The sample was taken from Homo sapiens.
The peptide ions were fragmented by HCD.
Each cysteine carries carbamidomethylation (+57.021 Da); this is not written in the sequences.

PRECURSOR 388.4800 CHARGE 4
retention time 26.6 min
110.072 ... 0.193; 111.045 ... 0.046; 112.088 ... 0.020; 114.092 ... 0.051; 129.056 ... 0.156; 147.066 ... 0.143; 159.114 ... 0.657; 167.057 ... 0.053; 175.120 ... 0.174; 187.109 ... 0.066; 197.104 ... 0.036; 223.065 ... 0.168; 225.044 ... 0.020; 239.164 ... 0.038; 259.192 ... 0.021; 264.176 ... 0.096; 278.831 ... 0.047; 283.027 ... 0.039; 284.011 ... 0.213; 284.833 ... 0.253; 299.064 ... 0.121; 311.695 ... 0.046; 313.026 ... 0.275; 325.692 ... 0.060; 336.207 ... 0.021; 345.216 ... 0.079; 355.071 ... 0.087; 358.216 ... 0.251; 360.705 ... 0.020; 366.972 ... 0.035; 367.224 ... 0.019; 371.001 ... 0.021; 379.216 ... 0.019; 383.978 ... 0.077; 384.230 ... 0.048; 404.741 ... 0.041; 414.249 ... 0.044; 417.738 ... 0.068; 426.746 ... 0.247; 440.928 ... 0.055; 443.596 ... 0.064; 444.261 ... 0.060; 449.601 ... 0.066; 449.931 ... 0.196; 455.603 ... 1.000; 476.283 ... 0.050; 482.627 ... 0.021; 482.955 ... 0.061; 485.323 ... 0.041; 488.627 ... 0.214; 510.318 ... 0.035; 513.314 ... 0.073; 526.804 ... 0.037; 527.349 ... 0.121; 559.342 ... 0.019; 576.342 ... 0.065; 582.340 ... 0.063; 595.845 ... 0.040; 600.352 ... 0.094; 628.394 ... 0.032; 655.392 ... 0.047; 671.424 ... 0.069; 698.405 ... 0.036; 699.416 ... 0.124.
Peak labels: y1 at 175.120, y4 at 527.349, y4++ at 264.176, y5 at 628.394, y6++ at 358.216, y7++ at 426.746, y7+++ at 284.833, y8++ at 476.283, y9++ at 526.804, y10++ at 576.342, y12+++ at 455.603, y13+++ at 488.627, b2 at 187.109, b6 at 600.352, b7 at 699.416, y4-NH3 at 510.318, y6-NH3 at 698.405, y7-H2O++ at 417.738, b6-H2O at 582.340, a2 at 159.114, a7 at 671.424, parent-H2O++++ at 383.978, internal GRVT at 414.249, immonium H at 110.072, immonium R-NH3 at 112.088, parent-H2O++++ M+1 at 384.230
Putative peptide: SVGRVTVHSTPVRR
Confidence in the match: 0.99
Modifications: none; Precursor mass error: +6.9 ppm; Intensity explained: 61%; Bonds covered: 10 of 13; From protein: G2 and S phase-expressed protein 1 (GTSE1, Q9NYZ3); Neutral mass: 1549.891 Da; Residues whose order the peaks leave open: G3-R4, P11-R13